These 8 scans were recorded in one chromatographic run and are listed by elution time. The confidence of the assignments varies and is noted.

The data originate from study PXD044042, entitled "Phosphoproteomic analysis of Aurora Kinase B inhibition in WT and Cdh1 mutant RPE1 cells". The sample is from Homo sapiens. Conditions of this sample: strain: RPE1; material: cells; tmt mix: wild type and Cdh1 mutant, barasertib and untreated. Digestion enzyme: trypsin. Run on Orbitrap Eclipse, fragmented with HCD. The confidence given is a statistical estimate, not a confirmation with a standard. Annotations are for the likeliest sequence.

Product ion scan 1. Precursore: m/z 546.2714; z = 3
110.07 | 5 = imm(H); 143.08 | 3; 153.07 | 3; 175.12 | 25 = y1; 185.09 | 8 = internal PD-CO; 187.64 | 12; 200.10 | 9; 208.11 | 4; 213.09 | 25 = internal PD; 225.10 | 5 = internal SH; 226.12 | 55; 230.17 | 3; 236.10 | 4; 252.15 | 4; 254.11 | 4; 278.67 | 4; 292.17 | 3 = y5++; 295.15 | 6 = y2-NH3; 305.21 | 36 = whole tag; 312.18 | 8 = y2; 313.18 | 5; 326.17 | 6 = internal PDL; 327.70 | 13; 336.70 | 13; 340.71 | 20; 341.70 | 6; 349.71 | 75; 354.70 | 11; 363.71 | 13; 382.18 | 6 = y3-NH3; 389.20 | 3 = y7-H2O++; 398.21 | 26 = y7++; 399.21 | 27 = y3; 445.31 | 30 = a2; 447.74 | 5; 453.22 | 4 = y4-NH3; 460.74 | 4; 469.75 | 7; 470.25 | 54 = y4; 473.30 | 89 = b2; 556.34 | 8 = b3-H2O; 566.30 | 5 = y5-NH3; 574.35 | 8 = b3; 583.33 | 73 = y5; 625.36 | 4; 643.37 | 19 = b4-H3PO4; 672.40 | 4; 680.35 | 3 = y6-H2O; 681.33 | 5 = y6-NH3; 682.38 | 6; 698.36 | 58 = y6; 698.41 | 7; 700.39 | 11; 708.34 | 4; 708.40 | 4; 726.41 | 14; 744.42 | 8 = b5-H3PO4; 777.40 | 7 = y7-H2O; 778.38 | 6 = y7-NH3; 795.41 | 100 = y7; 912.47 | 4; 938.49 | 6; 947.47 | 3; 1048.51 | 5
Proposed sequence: [TMTpro]-PATS[Phospho]TPDLASHR (prob. 60%); or [TMTpro]-PATST[Phospho]PDLASHR (prob. 30%); or [TMTpro]-PAT[Phospho]STPDLASHR (prob. 5%)
Positional isomers that this scan does not fully resolve.
Organism: Homo sapiens

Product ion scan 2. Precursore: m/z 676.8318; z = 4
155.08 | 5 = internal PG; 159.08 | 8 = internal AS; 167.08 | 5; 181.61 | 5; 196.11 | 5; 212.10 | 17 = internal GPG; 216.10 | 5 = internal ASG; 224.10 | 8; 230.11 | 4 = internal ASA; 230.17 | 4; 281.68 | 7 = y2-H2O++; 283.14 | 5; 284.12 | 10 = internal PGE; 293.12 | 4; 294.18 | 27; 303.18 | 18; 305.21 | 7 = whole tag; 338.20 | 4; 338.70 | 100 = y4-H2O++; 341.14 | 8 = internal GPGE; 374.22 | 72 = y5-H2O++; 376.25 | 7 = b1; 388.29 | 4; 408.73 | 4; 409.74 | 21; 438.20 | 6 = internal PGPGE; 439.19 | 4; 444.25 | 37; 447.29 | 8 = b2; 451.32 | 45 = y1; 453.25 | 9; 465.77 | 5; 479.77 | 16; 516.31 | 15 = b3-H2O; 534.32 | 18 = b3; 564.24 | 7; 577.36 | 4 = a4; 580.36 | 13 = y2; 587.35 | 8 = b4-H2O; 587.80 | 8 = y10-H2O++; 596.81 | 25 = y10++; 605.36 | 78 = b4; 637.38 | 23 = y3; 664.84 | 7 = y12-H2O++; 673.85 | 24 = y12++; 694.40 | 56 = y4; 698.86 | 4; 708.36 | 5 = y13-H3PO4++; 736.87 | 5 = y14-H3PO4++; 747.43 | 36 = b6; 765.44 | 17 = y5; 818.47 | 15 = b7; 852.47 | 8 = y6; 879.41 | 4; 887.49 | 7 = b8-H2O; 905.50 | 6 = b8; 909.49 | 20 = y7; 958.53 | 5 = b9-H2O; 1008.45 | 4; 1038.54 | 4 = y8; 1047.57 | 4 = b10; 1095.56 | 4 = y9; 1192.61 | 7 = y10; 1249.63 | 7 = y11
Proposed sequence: [TMTpro]-AASAAAASAASGS[Phospho]PGPGEGSAGGEK[TMTpro] (prob. 95%)
Calculated mass: 2703.2998 Da | Share of listed intensity explained: 78% | Organism: Homo sapiens

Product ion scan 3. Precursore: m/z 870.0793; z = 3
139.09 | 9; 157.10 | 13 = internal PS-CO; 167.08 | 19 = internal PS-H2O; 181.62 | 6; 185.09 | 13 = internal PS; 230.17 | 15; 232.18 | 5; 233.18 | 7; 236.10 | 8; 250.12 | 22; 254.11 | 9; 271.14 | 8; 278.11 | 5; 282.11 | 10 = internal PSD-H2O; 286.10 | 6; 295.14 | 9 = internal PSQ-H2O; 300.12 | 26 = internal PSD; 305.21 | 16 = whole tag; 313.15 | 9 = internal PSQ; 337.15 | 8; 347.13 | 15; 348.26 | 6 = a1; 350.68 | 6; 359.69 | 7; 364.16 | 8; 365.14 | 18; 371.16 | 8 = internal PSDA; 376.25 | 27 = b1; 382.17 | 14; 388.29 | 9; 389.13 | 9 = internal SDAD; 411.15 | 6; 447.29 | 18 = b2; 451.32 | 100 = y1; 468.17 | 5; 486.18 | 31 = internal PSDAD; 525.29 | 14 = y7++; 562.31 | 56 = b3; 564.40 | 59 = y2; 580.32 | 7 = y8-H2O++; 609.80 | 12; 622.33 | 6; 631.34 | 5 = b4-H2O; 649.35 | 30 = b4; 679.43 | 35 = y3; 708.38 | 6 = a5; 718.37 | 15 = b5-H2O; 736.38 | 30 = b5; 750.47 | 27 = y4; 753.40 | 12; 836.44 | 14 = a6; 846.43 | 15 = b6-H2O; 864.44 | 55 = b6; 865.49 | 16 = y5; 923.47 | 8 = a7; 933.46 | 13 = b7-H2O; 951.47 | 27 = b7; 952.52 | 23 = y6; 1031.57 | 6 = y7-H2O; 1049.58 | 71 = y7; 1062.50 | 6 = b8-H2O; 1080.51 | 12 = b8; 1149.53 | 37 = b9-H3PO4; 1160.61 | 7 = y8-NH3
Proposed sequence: [TMTpro]-AADSSQSES[Phospho]PSQPSDADIK[TMTpro] (prob. 90%); or [TMTpro]-AADSSQSESPS[Phospho]QPSDADIK[TMTpro] (prob. 5%)
Positional isomers that this scan does not fully resolve.
Calculated mass: 2607.2198 Da | Share of listed intensity explained: 80% | Organism: Homo sapiens

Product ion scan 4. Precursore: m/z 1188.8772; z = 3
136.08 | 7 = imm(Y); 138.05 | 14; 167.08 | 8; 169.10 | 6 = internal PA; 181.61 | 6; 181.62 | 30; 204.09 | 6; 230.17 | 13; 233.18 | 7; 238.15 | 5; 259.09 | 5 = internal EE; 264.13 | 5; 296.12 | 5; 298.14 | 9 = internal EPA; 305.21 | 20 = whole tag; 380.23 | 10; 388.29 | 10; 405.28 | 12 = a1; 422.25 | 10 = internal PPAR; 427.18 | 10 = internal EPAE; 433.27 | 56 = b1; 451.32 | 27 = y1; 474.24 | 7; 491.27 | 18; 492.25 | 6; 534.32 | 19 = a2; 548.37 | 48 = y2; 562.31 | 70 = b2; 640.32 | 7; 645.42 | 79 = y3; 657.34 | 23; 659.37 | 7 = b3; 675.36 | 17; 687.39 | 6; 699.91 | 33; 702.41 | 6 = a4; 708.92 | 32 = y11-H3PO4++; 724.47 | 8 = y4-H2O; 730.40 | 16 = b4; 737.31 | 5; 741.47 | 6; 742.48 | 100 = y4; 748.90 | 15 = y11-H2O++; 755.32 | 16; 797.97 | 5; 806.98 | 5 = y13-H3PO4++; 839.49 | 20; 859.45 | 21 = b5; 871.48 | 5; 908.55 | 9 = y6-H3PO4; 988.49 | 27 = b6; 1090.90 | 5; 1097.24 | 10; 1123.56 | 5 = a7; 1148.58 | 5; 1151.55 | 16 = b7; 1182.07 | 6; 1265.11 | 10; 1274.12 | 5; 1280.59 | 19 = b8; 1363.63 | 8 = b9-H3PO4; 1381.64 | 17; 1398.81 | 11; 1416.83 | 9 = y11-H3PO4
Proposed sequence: [TMTpro]-QEPAEEYET[Phospho]PES[Phospho]PVPPARSPS[Phospho]PPPK[TMTpro] (prob. 65%); or [TMTpro]-QEPAEEYET[Phospho]PES[Phospho]PVPPARS[Phospho]PSPPPK[TMTpro] (prob. 20%); or [TMTpro]-QEPAEEYETPES[Phospho]PVPPARS[Phospho]PS[Phospho]PPPK[TMTpro] (prob. 10%)
Positional isomers that this scan does not fully resolve.
Organism: Homo sapiens

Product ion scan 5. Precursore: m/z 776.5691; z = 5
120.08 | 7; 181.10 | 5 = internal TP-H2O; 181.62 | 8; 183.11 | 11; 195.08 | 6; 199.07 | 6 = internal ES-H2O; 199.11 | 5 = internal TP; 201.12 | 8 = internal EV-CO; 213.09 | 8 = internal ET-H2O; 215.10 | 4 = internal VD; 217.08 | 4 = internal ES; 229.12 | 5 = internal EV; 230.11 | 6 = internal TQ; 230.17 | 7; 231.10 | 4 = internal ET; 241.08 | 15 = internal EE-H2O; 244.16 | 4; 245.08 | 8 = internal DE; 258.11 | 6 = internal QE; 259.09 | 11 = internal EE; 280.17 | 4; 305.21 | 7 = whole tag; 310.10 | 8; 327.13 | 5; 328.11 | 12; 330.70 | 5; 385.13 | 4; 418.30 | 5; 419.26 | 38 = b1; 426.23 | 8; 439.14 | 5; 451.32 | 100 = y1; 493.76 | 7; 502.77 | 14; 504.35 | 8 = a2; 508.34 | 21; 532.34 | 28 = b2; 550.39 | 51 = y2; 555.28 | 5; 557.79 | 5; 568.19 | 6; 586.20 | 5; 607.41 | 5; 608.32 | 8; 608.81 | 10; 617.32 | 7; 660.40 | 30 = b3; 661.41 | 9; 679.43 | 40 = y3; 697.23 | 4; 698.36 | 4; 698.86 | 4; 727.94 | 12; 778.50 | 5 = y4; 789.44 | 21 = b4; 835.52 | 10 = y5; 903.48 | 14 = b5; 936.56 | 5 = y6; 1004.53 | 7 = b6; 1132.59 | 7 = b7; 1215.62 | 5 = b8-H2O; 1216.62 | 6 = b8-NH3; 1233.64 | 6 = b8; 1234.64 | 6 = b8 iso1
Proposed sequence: [TMTpro]-NIQENTQTPT[Phospho]VQEESEEEEVDETGVEVK[TMTpro] (prob. 45%); or [TMTpro]-NIQENTQTPTVQEES[Phospho]EEEEVDETGVEVK[TMTpro] (prob. 40%); or [TMTpro]-NIQENTQT[Phospho]PTVQEESEEEEVDETGVEVK[TMTpro] (prob. 5%)
Positional isomers that this scan does not fully resolve.

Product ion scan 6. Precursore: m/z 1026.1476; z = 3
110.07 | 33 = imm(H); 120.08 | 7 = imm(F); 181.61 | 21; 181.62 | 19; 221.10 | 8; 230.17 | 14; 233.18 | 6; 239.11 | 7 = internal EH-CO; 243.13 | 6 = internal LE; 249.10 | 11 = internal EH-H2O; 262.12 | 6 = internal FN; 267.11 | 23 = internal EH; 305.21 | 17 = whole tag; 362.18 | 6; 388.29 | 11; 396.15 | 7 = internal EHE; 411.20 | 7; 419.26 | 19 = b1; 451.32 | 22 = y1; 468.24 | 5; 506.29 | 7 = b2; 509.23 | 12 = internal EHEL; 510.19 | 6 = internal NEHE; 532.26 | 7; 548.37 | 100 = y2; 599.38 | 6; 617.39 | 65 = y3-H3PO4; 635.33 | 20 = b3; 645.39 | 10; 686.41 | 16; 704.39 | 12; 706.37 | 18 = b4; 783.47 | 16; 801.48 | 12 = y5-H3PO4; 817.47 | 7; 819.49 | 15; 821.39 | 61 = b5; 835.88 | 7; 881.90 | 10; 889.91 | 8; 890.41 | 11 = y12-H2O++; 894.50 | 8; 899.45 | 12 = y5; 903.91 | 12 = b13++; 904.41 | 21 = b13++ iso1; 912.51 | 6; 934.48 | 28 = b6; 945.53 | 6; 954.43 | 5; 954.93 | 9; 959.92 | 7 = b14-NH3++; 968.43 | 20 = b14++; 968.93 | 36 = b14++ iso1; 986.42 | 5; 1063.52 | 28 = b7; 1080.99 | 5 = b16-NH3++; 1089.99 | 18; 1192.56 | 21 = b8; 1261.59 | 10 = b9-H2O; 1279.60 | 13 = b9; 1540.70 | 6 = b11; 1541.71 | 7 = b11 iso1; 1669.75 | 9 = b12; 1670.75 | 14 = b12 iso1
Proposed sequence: [TMTpro]-NSEADLEESFNEHELEPSS[Phospho]PK[TMTpro] (prob. 95%)
Calculated mass: 3075.4207 Da | Share of listed intensity explained: 73% | Organism: Homo sapiens

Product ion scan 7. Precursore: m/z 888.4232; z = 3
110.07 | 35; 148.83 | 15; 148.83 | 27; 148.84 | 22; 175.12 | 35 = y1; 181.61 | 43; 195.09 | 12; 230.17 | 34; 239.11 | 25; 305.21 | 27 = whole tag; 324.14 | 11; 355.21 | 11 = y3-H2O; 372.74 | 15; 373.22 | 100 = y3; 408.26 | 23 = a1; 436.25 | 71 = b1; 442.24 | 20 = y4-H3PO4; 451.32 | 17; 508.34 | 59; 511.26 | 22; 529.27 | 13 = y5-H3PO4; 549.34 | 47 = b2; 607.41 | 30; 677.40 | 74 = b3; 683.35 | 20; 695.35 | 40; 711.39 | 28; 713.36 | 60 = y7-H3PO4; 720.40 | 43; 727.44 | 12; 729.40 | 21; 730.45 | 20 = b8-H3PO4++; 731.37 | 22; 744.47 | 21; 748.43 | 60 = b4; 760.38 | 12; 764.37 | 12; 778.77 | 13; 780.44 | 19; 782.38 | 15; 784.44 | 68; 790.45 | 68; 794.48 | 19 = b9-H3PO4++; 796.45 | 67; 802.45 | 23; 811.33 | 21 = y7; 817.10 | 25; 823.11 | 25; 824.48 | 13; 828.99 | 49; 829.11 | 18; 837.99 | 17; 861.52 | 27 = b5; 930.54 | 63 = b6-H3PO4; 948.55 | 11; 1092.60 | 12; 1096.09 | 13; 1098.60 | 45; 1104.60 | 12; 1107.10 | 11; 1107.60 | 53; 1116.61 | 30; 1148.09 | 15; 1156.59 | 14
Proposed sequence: [TMTpro]-MLQAIS[Phospho]PK[TMTpro]QS[Phospho]PSSS[Phospho]PTR (prob. 95%)
Calculated mass: 2662.2489 Da | Share of listed intensity explained: 36% | Organism: Homo sapiens

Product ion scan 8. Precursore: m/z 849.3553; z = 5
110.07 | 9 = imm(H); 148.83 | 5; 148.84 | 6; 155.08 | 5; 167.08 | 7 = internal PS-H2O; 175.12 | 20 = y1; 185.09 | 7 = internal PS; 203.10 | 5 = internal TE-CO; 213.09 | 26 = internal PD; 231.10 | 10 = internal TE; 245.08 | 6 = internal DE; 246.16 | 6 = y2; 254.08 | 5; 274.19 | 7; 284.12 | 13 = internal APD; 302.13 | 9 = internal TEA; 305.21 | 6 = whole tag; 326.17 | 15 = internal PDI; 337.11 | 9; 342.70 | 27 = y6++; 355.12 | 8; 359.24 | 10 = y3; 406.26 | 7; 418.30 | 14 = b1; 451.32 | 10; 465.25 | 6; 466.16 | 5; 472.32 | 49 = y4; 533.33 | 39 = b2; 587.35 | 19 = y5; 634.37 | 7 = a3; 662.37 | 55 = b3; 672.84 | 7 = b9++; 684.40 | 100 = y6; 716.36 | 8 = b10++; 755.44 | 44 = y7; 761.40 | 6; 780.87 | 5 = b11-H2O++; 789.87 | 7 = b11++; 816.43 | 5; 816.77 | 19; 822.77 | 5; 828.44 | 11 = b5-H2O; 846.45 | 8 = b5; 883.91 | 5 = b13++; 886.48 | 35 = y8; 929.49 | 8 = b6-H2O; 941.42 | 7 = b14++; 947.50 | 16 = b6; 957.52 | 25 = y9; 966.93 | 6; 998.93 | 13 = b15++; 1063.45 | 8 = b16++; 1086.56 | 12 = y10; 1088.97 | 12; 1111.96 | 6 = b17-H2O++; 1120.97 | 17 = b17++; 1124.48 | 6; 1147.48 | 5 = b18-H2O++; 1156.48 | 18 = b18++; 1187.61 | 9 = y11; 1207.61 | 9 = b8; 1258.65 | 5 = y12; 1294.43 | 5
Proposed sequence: [TMTpro]-IDEPSTPYHSM[Oxidation]MGDDEDAC[Carbamidomethyl]S[Phospho]DTEATEAMAPDILAR selected as M+1 (prob. 45%); or [TMTpro]-IDEPSTPYHSM[Oxidation]MGDDEDAC[Carbamidomethyl]SDT[Phospho]EATEAMAPDILAR selected as M+1 (prob. 45%); or [TMTpro]-IDEPSTPYHSMM[Oxidation]GDDEDAC[Carbamidomethyl]S[Phospho]DTEATEAMAPDILAR selected as M+1 (prob. 5%)
Positional isomers that this scan does not fully resolve.
Organism: Homo sapiens